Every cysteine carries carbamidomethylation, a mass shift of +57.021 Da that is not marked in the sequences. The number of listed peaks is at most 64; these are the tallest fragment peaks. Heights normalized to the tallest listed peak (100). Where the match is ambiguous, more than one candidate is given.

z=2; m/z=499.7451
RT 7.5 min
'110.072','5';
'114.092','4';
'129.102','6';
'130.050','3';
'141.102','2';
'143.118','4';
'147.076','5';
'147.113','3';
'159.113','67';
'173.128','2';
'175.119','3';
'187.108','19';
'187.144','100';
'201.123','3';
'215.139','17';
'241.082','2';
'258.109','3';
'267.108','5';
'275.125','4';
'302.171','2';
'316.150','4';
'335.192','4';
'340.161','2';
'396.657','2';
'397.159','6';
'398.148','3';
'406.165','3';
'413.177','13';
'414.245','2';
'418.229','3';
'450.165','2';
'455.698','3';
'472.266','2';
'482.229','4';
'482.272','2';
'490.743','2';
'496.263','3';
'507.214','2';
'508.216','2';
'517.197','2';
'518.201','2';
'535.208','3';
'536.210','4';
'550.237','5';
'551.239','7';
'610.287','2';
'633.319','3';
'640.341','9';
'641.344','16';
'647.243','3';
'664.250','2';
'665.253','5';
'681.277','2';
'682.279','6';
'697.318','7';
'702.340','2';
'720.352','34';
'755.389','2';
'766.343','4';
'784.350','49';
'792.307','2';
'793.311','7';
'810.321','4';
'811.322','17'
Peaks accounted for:
- y1-H2O, 129.102
- y1, 147.113
- a2, 187.144
- b2, 215.139
- b3, 302.171
- y3, 335.192
- y6-H2O²⁺, 340.161
- y4-CH4SO, 418.229
- int(SSQM(ox)), 450.165
- y4, 482.229
- precursor-H2O²⁺, 490.743
- y5, 610.287
- y6-CH4SO, 633.319
- y6, 697.318
- y7-CH4SO, 720.352
- y7-H2O, 766.343
- y7, 784.350
Best match: TLSSQM(ox)STK (very high)
PTMs: oxidation on M6
Molecular formula: C39H71N11O17S
Theoretical neutral mass: 997.4750 Da
Share of listed intensity explained: 47%
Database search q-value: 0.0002
Protein match: non-chaperonin molecular chaperone ATPase (A0A0F7SXV6)
Residues: 311-319
Species: Phaffia rhodozyma
Measured neutral mass: 997.476 Da
Order taken from the database: T1-L2, S7-T8

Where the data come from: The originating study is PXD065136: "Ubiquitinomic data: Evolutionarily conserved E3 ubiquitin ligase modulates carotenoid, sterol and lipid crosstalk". Organism of origin: Phaffia rhodozyma. Recorded for this sample: strain: CBS 6938; genotype: wild type; material: cells; time: 12 h culture; extract: K-ε-GG ubiquitin remnant peptide enrichment. enzyme=trypsin. Instrument used: Q Exactive HF-X. Fragmentation used: HCD.